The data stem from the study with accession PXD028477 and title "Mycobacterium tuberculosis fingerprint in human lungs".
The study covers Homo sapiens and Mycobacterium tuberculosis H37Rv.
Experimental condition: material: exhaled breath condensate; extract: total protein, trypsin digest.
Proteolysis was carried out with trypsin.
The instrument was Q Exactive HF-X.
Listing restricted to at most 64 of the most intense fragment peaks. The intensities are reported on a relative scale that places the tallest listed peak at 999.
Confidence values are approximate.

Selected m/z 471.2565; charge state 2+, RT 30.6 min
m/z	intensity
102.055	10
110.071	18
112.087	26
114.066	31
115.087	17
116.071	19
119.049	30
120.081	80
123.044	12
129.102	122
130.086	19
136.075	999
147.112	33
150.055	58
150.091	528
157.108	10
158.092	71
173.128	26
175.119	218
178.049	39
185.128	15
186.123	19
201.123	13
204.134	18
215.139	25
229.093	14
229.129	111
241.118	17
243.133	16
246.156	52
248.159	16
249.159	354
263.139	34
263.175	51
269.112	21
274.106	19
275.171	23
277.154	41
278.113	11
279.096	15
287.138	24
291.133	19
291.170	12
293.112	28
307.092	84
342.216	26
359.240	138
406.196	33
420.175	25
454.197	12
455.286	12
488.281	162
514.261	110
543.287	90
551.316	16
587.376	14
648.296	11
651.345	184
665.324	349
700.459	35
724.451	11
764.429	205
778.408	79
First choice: GGYLYIAGK (prob. 70%)
Neutral mass: 940.498 Da
Peak assignments: 136.075 -> imm. Y | 129.102 -> y1-H2O | 147.112 -> y1 | 275.171 -> y3 | 130.086 -> y1-NH3 | 186.123 -> y2-H2O | 204.134 -> y2 | 551.316 -> y5 | 278.113 -> b3